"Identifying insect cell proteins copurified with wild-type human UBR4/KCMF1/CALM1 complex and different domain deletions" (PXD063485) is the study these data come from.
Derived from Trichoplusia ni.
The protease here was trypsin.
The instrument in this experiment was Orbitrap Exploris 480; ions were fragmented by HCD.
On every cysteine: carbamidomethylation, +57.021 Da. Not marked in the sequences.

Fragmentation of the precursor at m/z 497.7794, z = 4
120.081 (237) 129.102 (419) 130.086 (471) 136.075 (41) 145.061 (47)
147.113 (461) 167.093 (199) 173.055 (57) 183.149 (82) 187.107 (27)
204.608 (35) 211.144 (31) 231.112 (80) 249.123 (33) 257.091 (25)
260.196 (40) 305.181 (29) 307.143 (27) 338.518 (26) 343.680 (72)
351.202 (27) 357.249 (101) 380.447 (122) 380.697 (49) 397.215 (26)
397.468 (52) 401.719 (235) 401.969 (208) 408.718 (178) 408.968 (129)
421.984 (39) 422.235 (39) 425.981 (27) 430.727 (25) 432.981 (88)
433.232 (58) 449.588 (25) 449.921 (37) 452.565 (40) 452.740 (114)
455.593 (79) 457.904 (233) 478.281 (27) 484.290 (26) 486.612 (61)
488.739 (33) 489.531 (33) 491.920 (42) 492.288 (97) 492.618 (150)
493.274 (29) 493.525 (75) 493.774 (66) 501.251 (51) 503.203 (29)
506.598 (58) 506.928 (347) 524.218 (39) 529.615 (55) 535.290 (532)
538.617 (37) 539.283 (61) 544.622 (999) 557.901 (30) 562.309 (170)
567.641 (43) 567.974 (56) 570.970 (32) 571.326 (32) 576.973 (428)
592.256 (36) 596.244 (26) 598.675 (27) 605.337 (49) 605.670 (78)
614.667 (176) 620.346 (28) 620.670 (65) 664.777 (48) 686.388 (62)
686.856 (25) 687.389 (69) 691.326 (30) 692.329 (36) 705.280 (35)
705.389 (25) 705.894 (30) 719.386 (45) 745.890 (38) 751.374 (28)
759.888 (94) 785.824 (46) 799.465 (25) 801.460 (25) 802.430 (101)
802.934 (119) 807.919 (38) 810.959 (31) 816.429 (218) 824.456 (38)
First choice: unidentified
Measured neutral mass: 1987.088 Da